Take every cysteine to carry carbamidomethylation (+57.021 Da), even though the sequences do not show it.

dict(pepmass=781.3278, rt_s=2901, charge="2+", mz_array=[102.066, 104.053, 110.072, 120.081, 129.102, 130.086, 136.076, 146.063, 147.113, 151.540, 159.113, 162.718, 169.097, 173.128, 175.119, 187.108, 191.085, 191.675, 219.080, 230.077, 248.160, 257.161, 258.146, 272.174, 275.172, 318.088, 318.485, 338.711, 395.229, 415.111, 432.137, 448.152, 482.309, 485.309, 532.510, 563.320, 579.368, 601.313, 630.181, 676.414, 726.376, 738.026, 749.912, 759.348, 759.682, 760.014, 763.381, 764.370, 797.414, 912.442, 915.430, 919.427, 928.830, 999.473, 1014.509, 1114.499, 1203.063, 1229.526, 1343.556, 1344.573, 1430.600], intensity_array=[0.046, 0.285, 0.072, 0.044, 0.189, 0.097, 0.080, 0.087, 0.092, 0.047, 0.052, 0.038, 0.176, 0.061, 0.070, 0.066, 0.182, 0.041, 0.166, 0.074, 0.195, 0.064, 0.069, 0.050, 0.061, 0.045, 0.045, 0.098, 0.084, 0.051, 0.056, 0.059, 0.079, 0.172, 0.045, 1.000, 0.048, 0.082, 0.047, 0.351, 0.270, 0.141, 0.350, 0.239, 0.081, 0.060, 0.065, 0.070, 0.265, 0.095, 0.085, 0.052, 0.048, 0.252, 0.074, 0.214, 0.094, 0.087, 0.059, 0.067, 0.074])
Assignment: MSNDDSDAYPAFTK
Chance of being right: 0.99
Modified residues: none | Molecular formula: C66H96N16O26S | Monoisotopic mass: 1560.6402 Da | Bond coverage: 12 of 13 | Taxon: Homo sapiens | Observed mass: 1560.641 Da | Order not shown by the fragments: P10-A11
Peak assignments: y1 at 147.113, y2 at 248.160, y3 at 395.229, y5 at 563.320, y6 at 726.376, y7 at 797.414, y8 at 912.442, y9 at 999.473, y10 at 1114.499, y11 at 1229.526, y12 at 1343.556, y13 at 1430.600, b2 at 219.080, b4 at 448.152, y1-H2O at 129.102, y1-NH3 at 130.086, a2 at 191.085, PA internal at 169.097, ND internal at 230.077, SNDD internal at 432.137, imm(M) at 104.053, imm(F) at 120.081, imm(Y) at 136.076

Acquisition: This sample is of Homo sapiens origin. Recorded for this sample: method: Q Exactive, LC-MS/MS. The peptide ions were fragmented by HCD.